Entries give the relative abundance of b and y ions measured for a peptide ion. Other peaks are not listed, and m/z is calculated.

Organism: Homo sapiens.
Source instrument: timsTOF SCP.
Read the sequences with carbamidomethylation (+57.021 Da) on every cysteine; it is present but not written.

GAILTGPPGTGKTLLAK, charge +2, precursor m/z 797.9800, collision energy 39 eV
218.150 | 55 y2+
242.150 | 81 b3+
331.234 | 53 y3+
355.234 | 100 b4+
444.318 | 69 y4+
456.282 | 74 b5+
513.303 | 98 b6+
545.366 | 67 y5+
673.461 | 83 y6+
730.482 | 41 y7+
888.551 | 91 y9+
985.604 | 55 y10+
1082.657 | 78 y11+
1139.678 | 44 y12+
1240.726 | 64 y13+
1264.726 | 47 b14+

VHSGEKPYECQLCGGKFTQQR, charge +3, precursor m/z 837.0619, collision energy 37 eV
237.135 | 100 b2+
324.167 | 46 b3+
510.231 | 67 b5+
532.284 | 46 y4+
541.264 | 53 y9++
594.261 | 46 b10++
597.806 | 73 y10++
638.326 | 56 b6+
679.352 | 53 y5+
741.851 | 77 y12++
794.848 | 68 b13++
806.372 | 90 y13++
807.447 | 88 y6+
864.469 | 47 y7+
921.490 | 56 y8+
936.430 | 53 y15++
1081.521 | 74 y9+

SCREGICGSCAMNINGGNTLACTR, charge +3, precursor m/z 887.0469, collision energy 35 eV
276.167 | 27 y2+
432.179 | 45 b7++
436.197 | 39 y3+
475.230 | 54 y9++
504.205 | 26 b9++
507.234 | 32 y4+
532.251 | 17 y10++
533.214 | 16 b4+
584.221 | 62 b10++
588.793 | 35 y11++
619.739 | 36 b11++
620.318 | 100 y5+
645.815 | 37 y12++
685.259 | 45 b12++
703.319 | 34 b6+
721.366 | 17 y6+
742.281 | 40 b13++
798.823 | 20 b14++
826.869 | 41 y15++
835.409 | 12 y7+
855.844 | 54 b15++
863.350 | 25 b7+
870.385 | 31 y16++
884.355 | 39 b16++
892.431 | 17 y8+
949.452 | 43 y9+
1007.403 | 12 b9+
1063.495 | 19 y10+
1112.472 | 47 b21++
1167.434 | 27 b10+
1176.579 | 7 y11+
1290.622 | 28 y12+
1369.512 | 38 b12+

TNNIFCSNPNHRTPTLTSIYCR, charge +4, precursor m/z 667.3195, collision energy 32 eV
335.150 | 42 y2+
443.225 | 52 b4+
498.213 | 46 y3+
684.359 | 100 y11++
698.329 | 92 y5+
799.377 | 27 y6+
837.356 | 70 b7+
858.436 | 46 y14++
912.461 | 45 y7+
915.457 | 53 y15++
958.973 | 72 y16++

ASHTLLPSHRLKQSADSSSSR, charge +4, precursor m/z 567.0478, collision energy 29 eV
296.135 | 67 b3+
349.183 | 57 y3+
397.183 | 27 b4+
510.267 | 50 b5+
523.247 | 46 y5+
638.274 | 51 y6+
661.345 | 91 y12++
709.311 | 33 y7+
729.874 | 57 y13++
796.343 | 64 y8+
821.916 | 100 y15++

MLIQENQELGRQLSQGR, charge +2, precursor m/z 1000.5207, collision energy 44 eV
360.199 | 65 y3+
447.231 | 46 y4+
560.315 | 54 y5+
615.317 | 100 b5+
688.374 | 28 y6+